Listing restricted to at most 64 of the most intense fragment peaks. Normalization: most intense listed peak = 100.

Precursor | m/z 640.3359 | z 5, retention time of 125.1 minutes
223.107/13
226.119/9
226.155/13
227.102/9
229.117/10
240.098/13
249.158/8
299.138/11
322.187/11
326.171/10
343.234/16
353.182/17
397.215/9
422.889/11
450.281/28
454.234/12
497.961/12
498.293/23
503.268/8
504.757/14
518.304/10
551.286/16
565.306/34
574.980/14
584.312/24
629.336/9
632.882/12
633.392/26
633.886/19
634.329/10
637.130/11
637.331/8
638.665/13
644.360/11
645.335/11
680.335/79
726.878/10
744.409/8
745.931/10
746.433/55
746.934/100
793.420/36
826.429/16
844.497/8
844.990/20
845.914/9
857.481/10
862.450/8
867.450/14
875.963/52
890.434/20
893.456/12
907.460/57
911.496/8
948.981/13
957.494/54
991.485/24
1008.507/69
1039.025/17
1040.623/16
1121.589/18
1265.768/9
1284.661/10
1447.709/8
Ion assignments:
226.119 b2-NH3
226.155 internal KP
229.117 internal ID
322.187 y2
397.215 y6²⁺
422.889 b11³⁺
450.281 y3
454.234 y7²⁺
503.268 b13³⁺
504.757 y8²⁺
518.304 b4
551.286 b15³⁺
565.306 y4
584.312 b16³⁺
638.665 b17³⁺
680.335 y5
793.420 y6
826.429 b15²⁺
845.914 y14²⁺
867.450 b16-NH3²⁺
875.963 b16²⁺
890.434 y7-NH3
907.460 y7
948.981 b17-NH3²⁺
957.494 b17²⁺
991.485 y8-NH3
1008.507 y8
1039.025 b18²⁺
1121.589 y9
1284.661 y10
1447.709 y11
Peptide matches: {"KNFKPQGSIEHLQSGVYYLTNIDDKFR": "almost certain, 99%"}
Formula: C145H221N39O43
Calculated mass: 3196.6305 Da
Error: +3.9 ppm
Bond coverage: 14 of 26
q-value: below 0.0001
Organism: Saccharomyces cerevisiae
Precursor neutral mass: 3196.643 Da
Stretches of unproven order: K1-K4, P5-H11, L12-Q13, S14-G15, F26-R27

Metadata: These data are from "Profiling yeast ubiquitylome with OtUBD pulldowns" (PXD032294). The biological material was derived from Saccharomyces cerevisiae. Sample conditions: material: whole cell lysate, affinity pulldown eluate; medium: YPD; time: mid-exponential phase. enzyme=trypsin. The measurements were made on Q Exactive.